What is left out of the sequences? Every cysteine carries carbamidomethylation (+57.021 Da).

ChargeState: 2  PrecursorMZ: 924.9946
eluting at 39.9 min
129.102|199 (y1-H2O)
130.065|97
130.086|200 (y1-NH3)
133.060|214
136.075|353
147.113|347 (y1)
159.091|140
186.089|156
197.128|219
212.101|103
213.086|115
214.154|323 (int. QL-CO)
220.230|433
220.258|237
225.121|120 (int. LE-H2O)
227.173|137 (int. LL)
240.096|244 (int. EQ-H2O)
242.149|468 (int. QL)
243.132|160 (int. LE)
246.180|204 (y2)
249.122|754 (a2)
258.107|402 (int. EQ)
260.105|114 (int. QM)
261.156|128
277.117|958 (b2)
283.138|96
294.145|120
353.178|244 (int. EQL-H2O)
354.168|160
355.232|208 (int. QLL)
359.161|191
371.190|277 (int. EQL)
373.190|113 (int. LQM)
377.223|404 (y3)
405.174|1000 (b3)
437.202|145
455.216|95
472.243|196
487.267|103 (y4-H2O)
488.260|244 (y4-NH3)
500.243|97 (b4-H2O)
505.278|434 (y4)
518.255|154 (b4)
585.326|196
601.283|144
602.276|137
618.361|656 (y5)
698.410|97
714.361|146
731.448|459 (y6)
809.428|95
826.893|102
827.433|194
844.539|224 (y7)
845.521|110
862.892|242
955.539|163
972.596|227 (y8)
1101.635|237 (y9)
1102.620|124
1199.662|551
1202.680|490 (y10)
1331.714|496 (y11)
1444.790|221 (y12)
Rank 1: FEQLETEQLLLQMVK, 99%
Mods: none; Elemental formula: C83H137N19O26S; Calculated monoisotopic mass: 1847.9703 Da; Error: +2.4 ppm; Share of listed intensity explained: 67%; Cleavages seen: 13 of 14; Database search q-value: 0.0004; Protein: Probable ATP-dependent 6-phosphofructokinase (PF3D7_0915400, Q8I2Z8); Protein positions: 1172-1186; Residues the ladder does not order: F1-E2

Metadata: Taxonomy: Plasmodium falciparum 3D7. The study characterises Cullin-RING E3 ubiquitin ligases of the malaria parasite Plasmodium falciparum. Saponin-isolated asexual parasites lysed in NP-40 buffer; GFP-Trap immunoprecipitation; SDS elution, short-stacked SDS-PAGE band, in-gel trypsin digestion; LC-MS/MS on Q Exactive HF with HCD fragmentation; Proteome Discoverer/Sequest HT results. For digestion, trypsin was used. Instrument and fragmentation method: Q Exactive HF, HCD.